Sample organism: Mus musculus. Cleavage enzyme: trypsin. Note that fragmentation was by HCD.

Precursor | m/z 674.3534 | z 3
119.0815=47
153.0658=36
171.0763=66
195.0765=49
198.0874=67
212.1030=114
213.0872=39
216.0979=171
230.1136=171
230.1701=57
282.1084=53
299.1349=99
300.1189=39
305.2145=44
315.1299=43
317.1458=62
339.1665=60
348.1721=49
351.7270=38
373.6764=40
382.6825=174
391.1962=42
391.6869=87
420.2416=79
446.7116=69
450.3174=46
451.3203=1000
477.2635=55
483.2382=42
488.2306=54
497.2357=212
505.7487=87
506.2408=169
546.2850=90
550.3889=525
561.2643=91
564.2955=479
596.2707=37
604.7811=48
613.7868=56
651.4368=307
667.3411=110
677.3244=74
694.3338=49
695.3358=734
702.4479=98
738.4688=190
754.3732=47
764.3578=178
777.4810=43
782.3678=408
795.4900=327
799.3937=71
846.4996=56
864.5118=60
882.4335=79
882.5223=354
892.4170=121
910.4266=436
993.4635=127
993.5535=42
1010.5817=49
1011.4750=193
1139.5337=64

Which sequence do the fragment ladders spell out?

Taking the precursor at m/z 674.3534 with its charge of 3+, we get a neutral mass of 2020.038 Da.

The y series goes from the C-terminus, and its starting value is water plus a proton (19.018):
y1 451.3203: +432.3025 = K(+304.21)
y2 550.3889: +99.0686 = V
y3 651.4368: +101.0479 = T
y4 738.4688: +87.0320 = S
y5 795.4900: +57.0212 = G
y6 882.5223: +87.0323 = S
y7 1010.5817: +128.0594 = Q
Mass difference, last y ion to MH+: 1010.46 = a stretch of undetermined residues

Reading the b ions from the N-terminus, with a proton (1.007) as the start:
b1 420.2416: +419.2343 = D with the terminal +304.21
b2 477.2635: +57.0219 = G
b3 564.2955: +87.0320 = S
b4 695.3358: +131.0403 = M
b5 782.3678: +87.0320 = S
b6 910.4266: +128.0588 = Q
b7 1011.4750: +101.0484 = T
b8 1139.5337: +128.0587 = Q

The sequence assigned to this spectrum is (tmtpro)-DGSMSQTQSGSTVK(tmtpro), and its computed mass is 2020.039 Da.

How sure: secure, 99%
Peak labels: 451.32 is y1 | 695.34 is b4 | 550.39 is y2 | 564.30 is b3 | 910.43 is b6 | 782.37 is b5 | 882.52 is y6 | 795.49 is y5 | 651.44 is y3 | 1011.48 is b7 | 738.47 is y4 | 764.36 is b5-H2O | 216.10 is int(SQ) | 230.11 is int(QT) | 993.46 is b7-H2O | 892.42 is b6-H2O | 212.10 is int(QT-H2O) | 667.34 is a4 | 299.13 is int(SQT-H2O) | 546.29 is b3-H2O | 882.43 is a6 | 420.24 is b1 | 677.32 is b4-H2O | 198.09 is int(SQ-H2O) | 1139.53 is b8 | 317.15 is int(SQT) | 864.51 is y6-H2O | 477.26 is b2 | 1010.58 is y7 | 754.37 is a5 | 305.21 is whole tag | 777.48 is y5-H2O | 993.55 is y7-NH3